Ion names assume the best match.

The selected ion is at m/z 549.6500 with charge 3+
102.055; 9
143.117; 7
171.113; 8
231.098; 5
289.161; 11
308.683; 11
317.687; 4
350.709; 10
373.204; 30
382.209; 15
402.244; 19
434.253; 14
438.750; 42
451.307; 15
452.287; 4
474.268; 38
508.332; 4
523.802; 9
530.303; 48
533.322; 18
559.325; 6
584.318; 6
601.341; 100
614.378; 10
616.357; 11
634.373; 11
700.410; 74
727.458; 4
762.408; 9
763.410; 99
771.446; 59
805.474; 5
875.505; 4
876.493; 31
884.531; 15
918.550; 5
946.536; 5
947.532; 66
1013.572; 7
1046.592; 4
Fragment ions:
102.055,immonium E
143.117,int(AV-CO)
171.113,int(AV)
231.098,int(TE)
289.161,y2
350.709,y6²⁺
402.244,y3
434.253,b1
530.303,y4
533.322,b2
584.318,y5-NH3
601.341,y5
616.357,b3-H2O
634.373,b3
700.410,y6
763.410,b4
771.446,y7
876.493,b5
884.531,y8
947.532,b6
1013.572,y9
1046.592,b7
Sequence: [iTRAQ8plex]-EVTELAVAQLNR
ID confidence: 0.99
PTMs: an iTRAQ 8-plex tag on the N-terminus
Formula: C64[13C]7H123N20[15N]O23
Calculated monoisotopic mass: 1645.9306 Da
Explained intensity: 74%
Backbone bonds with an ion: 10 of 11
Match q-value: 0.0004
Protein: ABC transporter domain-containing protein (PHATRDRAFT_27838, B7G0T6)

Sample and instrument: The sample under study is from Phaeodactylum tricornutum. Proteins were subjected to digestion with trypsin. Acquired on LTQ Orbitrap Velos.